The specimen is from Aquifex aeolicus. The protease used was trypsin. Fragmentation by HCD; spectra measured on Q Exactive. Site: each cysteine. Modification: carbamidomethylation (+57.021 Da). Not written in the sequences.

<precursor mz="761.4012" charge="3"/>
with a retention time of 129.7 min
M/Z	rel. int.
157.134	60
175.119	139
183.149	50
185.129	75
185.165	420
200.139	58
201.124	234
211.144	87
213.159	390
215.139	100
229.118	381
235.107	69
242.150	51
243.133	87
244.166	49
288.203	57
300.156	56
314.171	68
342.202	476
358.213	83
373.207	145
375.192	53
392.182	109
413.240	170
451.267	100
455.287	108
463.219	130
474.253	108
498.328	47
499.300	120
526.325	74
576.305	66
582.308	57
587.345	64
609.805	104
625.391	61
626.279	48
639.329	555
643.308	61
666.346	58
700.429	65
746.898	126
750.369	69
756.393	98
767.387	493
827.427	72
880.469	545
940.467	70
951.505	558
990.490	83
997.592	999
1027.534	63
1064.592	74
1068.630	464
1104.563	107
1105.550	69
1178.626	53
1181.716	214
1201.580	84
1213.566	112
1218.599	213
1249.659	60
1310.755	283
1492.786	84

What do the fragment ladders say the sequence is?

For precursor m/z 761.4012 and charge 3+: neutral mass 2281.182 Da.

We read the y series from the C-terminus, starting from water plus a proton (19.018):
y1 175.119: +156.101 = R
y2 288.203: +113.084 = L/I
y3 451.267: +163.064 = Y
y4 582.308: +131.041 = M
y5 639.329: +57.021 = G
y6 767.387: +128.058 = Q
y7 880.469: +113.082 = L/I
y8 951.505: +71.036 = A
y9 1064.592: +113.087 = L/I
y10 1178.626: +114.034 = N
y11 1249.659: +71.033 = A
From the end of the y ladder to the whole peptide (MH+): 1032.53 = a gap (residues unknown)

b ions: N-terminus first, starting mass one proton (1.007):
b2 229.118: +228.111 = a gap consistent with D + L/I, or E + V, or M + P
b3 392.182: +163.064 = Y
b4 463.219: +71.037 = A
b5 576.305: +113.086 = L/I
b(n) 1104.563: +528.258 = a gap (residues unknown)
b(n) 1218.599: +114.036 = N

From b 576.305, y 1249.659 and the neutral mass: 457.23 = a gap (residues unknown)

So far the sequence reads <228.111>YAL<457.23>ANLALQGMYLR, with masses in place of the unread parts. L = Leu or Ile.

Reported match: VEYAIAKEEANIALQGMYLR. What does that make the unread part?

228.111 Da is VE, whose residues add up to 228.111.
457.23 Da is AKEE, whose residues add up to 457.217.
Total: 2281.178 Da calculated, 2281.182 Da from the precursor.

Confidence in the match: 0.99
Ion assignments:
| m/z | ion |
|---|---|
| 951.505 | y8+ |
| 639.329 | y5+ |
| 880.469 | y7+ |
| 767.387 | y6+ |
| 229.118 | b2+ |
| 201.124 | a2+ |
| 1218.599 | b11+ |
| 175.119 | y1+ |
| 463.219 | b4+ |
| 392.182 | b3+ |
| 1104.563 | b10+ |
| 609.805 | b11++ |
| 451.267 | y3+ |
| 1201.580 | b11-NH3+ |
| 185.129 | internal AI |
| 1064.592 | y9+ |
| 750.369 | y6-NH3+ |
| 235.107 | internal YA |
| 576.305 | b5+ |
| 1027.534 | y18++ |
| 157.134 | internal AI-CO |
| 1249.659 | y11+ |
| 666.346 | b12++ |
| 200.139 | internal AK |
| 582.308 | y4+ |
| 288.203 | y2+ |
| 1178.626 | y10+ |
| 242.150 | internal LQ |
Probable second peptide in the scan: LVEIAPSLILTPEK (2+, m/z 761.96): b2+ 213.159, b3+ 342.202, y3+ 373.207, b4+ 455.287, y4+ 474.253, b5+ 526.325, y6+ 700.429, y9+ 997.592, y10+ 1068.630, y11+ 1181.716, y12+ 1310.755